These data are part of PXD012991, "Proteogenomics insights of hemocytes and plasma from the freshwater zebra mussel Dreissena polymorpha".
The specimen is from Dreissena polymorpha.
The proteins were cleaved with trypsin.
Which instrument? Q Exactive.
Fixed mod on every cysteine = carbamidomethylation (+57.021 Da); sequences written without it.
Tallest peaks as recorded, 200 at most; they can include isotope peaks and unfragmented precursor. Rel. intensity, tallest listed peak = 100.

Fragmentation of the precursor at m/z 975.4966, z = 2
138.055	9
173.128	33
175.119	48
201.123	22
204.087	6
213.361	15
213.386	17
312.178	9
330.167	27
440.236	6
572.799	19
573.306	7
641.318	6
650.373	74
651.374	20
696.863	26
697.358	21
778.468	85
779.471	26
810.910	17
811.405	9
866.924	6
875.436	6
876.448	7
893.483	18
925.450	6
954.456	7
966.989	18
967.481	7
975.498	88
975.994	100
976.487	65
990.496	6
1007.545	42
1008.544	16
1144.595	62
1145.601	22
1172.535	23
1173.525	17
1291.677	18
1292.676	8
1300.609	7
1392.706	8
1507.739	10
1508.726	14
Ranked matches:
- TVELDTFHNDKPIQHR (prob. 99%)
Modified residues: none | Calculated mass: 1948.9755 Da | Precursor error: +1.6 ppm | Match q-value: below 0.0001 | Order taken from the database: T1-V2, P12-I13
Fragment assignments: 175.119 [y1] | 312.178 [y2] | 440.236 [y3] | 650.373 [y5] | 778.468 [y6] | 893.483 [y7] | 1007.545 [y8] | 1144.595 [y9] | 572.799 [y9 2+] | 1291.677 [y10] | 1392.706 [y11] | 696.863 [y11 2+] | 1507.739 [y12] | 810.910 [y13 2+] | 875.436 [y14 2+] | 201.123 [b2] | 330.167 [b3] | 1172.535 [b10] | 1300.609 [b11] | 990.496 [y8-NH3] | 866.924 [y14-NH3 2+] | 641.318 [b6-H2O] | 925.450 [b8-H2O] | 173.128 [a2] | 966.989 [prec-NH3 2+] | 975.498 [prec 2+] | 573.306 [y9 2+ iso1] | 651.374 [y5 iso1] | 779.471 [y6 iso1] | 811.405 [y13 2+ iso1] | 975.994 [prec 2+ iso1] | 976.487 [prec 2+ iso2] | 1008.544 [y8 iso1] | 1145.601 [y9 iso1] | 1292.676 [y10 iso1]